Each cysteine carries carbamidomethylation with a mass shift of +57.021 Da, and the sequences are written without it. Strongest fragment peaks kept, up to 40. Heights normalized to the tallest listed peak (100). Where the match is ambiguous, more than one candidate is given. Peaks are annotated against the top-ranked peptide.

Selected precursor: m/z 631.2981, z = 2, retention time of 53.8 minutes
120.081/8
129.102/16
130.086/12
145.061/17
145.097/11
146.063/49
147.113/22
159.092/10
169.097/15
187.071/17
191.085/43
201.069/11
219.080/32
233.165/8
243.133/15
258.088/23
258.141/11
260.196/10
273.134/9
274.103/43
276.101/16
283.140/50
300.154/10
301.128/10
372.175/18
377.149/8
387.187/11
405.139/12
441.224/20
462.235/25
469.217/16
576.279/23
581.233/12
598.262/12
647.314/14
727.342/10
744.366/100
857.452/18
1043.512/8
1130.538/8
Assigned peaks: 147.113 [y(1) +K]; 462.235 [y(3) +WE]; 576.279 [y(4) +N]; 647.314 [y(5) +A]; 744.366 [y(6) +P]; 857.452 [y(7) +L]; 1043.512 [y(9) +GE]; 1130.538 [y(10) +S]; 219.080 [b(2) +MS]; 276.101 [b(3) +G]; 405.139 [b(4) +E]; 129.102 [y(1)-H2O]; 130.086 [y(1)-NH3]; 258.141 [y(2)-H2O]; 727.342 [y(6)-NH3]; 201.069 [b(2)-H2O]; 258.088 [b(3)-H2O]; 191.085 [a(2)]; 377.149 [a(4)]; 145.061 [int. SG]; 169.097 [int. PA]; 187.071 [int. GE]; 243.133 [int. EL]; 273.134 [int. NW-CO]; 274.103 [int. SGE]; 283.140 [int. PAN]; 300.154 [int. GEL]; 301.128 [int. NW]; 387.187 [int. SGEL]; 469.217 [int. PANW]; 598.262 [int. PANWE]; 159.092 [W immonium]
Proposed peptides:
1. MSGELPANWEK (99%)
Mods: none
Formula: C55H84N14O18S
Mass error: +0.6 ppm
Matched intensity: 83%
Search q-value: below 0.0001
Precursor neutral mass: 1260.582 Da

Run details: The study's record names Candida albicans and Proteus mirabilis HI4320. Experimental condition: strain: HI4320; medium: KBM cell culture medium; treatment: none (unconditioned medium); time: 5 h. Protease: trypsin. The measurements were made on Q Exactive HF.